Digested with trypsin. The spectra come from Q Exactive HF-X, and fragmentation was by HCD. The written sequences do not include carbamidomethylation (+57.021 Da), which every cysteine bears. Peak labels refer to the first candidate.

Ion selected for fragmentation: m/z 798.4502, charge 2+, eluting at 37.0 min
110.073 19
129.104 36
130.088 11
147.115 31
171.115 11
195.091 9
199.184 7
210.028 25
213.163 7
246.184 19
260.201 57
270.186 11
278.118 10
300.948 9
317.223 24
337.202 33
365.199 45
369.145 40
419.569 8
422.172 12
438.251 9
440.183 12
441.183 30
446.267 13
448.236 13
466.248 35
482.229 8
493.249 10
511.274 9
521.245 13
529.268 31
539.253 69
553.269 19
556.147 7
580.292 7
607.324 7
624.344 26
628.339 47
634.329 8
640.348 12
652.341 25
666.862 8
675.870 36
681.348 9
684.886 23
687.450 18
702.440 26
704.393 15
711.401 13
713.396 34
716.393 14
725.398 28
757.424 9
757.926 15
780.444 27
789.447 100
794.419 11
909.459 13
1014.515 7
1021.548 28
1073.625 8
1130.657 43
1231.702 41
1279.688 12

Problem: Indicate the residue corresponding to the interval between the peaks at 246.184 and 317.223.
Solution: Measured gap 71.039 versus residue mass 71.037: a match to alanine (A).

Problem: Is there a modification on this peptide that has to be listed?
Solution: No, nothing to report.

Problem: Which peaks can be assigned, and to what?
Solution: 110.073 [imm H] | 129.104 [y1-H2O] | 130.088 [y1-NH3] | 147.115 [y1] | 171.115 [b2] | 195.091 [int GH] | 246.184 [y2] | 317.223 [y3] | 337.202 [a4] | 365.199 [b4] | 438.251 [a5] | 446.267 [y4] | 448.236 [b5-H2O] | 466.248 [b5] | 580.292 [b7] | 640.348 [b13²⁺] | 666.862 [b14-H2O²⁺] | 675.870 [b14²⁺] | 681.348 [b8] | 684.886 [y13²⁺] | 687.450 [y6] | 704.393 [y14-H2O²⁺] | 713.396 [y14²⁺] | 716.393 [b15-H2O²⁺] | 725.398 [b15²⁺] | 789.447 [precursor-H2O²⁺] | 794.419 [b9] | 909.459 [b10] | 1073.625 [y10] | 1130.657 [y11] | 1231.702 [y12] | 1279.688 [b13]

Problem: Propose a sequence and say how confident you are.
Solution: {"GLGHTGGTIDKLEAVK": "99%"}

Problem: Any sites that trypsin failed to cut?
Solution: The number of missed sites is 1: after K11.